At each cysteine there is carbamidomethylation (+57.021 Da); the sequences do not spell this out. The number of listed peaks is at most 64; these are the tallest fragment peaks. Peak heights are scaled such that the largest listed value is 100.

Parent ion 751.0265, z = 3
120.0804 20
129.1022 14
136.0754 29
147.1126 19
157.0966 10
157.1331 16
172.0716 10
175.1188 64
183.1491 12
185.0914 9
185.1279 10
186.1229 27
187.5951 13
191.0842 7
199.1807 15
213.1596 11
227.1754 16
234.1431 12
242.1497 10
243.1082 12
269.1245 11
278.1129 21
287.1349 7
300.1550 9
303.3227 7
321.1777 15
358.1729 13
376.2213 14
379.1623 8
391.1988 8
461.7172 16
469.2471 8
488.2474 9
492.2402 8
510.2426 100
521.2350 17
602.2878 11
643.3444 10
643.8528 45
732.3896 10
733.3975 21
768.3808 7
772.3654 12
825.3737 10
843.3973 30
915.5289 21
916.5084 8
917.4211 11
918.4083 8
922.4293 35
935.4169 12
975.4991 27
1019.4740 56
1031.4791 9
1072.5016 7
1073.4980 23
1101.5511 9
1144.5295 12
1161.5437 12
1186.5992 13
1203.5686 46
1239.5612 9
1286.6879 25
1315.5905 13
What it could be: {"YNIQNSNTLPSPPGFEGNSSK": 0.99}
PTMs: none
Backbone bonds with an ion: 11 of 20
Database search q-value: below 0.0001
Observed mass: 2250.058 Da
Residues the ladder does not order: Y1-N2, Q4-T8, P10-S11, G14-E16, G17-N18
Identified fragments: immonium F 120.08, y1-H2O 129.10, immonium Y 136.08, y1 147.11, y2 234.14, b2 278.11, y3 321.18, b3 391.20, y9 2+ 461.72, y5 492.24, y10 2+ 510.24, y12 2+ 602.29, y8 825.37, b8-H2O 917.42, b8-NH3 918.41, y9 922.43, b8 935.42, y10 1019.47, b9-NH3 1031.48, y12 1203.57

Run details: Digestion enzyme: trypsin. The spectra were recorded with HCD fragmentation.